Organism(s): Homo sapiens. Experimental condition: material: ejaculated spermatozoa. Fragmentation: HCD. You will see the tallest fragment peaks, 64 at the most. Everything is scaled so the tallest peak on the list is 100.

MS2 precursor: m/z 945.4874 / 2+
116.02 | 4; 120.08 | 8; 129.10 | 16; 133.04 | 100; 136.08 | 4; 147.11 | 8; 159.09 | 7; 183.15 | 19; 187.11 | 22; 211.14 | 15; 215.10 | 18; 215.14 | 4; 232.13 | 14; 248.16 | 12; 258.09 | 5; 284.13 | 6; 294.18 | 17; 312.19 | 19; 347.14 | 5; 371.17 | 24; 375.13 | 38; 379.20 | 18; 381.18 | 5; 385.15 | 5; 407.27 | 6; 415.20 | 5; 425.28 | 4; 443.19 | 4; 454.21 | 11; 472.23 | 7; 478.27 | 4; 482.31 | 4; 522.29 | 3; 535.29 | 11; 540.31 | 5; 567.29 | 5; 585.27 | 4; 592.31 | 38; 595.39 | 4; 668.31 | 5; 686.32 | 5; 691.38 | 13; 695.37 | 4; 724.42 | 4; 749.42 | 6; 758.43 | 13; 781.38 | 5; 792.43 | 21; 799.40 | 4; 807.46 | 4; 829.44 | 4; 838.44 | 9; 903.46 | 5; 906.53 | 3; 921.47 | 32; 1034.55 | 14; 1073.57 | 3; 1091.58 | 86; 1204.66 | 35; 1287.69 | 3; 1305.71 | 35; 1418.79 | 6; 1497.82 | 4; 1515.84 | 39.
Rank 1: DVC[+57.0215]PLTLGIETVGGVMTK - 0.99
Molecular formula: C81H140N20O27S2
Monoisotopic mass: 1888.9638 Da
Intensity explained: 86%
Protein: Endoplasmic reticulum chaperone BiP (HSPA5, P11021)
Position in protein: 418-435
Organism: Homo sapiens
Precursor neutral mass: 1888.960 Da
Residues the ladder does not order: D1-V2
Ion assignments:
129.10 → y1-H2O
133.04 → Imm-C(cam)
147.11 → y1
183.15 → internal PL-CO
187.11 → a2
211.14 → internal PL
215.10 → b2
215.14 → internal LT
248.16 → y2
258.09 → internal C[+57.0215]P
294.18 → internal PLT-H2O
312.19 → internal PLT
347.14 → a3
371.17 → internal C[+57.0215]PL
375.13 → b3
379.20 → y3
425.28 → internal PLTL
478.27 → y4
535.29 → y5
585.27 → b5
592.31 → y6
668.31 → b6-H2O
686.32 → b6
691.38 → y7
749.42 → y15-H2O++
758.43 → y15++
781.38 → b7-H2O
792.43 → y8
799.40 → b7
829.44 → y16-H2O++
838.44 → y16++
903.46 → y9-H2O
921.47 → y9
1034.55 → y10
1073.57 → y11-H2O
1091.58 → y11
1204.66 → y12
1305.71 → y13
1418.79 → y14
1497.82 → y15-H2O
1515.84 → y15